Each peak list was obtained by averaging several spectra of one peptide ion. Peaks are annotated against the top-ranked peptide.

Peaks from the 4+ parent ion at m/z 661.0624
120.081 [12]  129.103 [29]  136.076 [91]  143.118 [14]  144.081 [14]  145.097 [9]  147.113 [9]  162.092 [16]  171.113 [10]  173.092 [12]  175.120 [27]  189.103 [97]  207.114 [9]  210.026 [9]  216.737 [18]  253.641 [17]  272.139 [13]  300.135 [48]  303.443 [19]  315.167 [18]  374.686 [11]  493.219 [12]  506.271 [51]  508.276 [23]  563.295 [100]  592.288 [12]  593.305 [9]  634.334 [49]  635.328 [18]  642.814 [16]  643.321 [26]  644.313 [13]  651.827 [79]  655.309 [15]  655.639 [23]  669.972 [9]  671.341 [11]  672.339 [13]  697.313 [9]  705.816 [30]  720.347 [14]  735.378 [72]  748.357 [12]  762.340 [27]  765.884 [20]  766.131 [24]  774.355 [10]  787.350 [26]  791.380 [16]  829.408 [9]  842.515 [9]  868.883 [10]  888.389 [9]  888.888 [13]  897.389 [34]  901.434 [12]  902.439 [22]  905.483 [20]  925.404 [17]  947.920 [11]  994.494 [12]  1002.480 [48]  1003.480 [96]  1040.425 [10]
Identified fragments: 175.120 y1 +R; 506.271 y4 +PAY; 253.641 y4^2; 563.295 y5 +G; 634.334 y6 +A; 735.378 y7 +T; 905.483 y9 +GI; 762.340 b8; 925.404 b9 +Y; 1040.425 b10 +N[Deamidated]; 705.816 b13^2 +KNQ; 787.350 b14^2 +Y; 868.883 b15^2 +Y; 897.389 b16^2 +G; 669.972 b18^3 +IT; 671.341 y12-18^2; 697.313 b13-17^2; 888.389 b16-18^2; 888.888 b16-17^2; 143.118 int. GI-28; 145.097 int. TA-28; 171.113 int. GI; 173.092 int. TA; 136.076 Imm-Y; 635.328 y6+i
Assignment: SRTASSGDYN[Deamidated]KNQYYGITAGPAYR [leaning] or SRTASSGDYNKN[Deamidated]QYYGITAGPAYR [doubtful]
The fragments leave the site open.
Protein: Outer membrane protein X (ompX, P0A917)

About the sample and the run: Sampled organism(s): Escherichia coli. Fragmentation | HCD.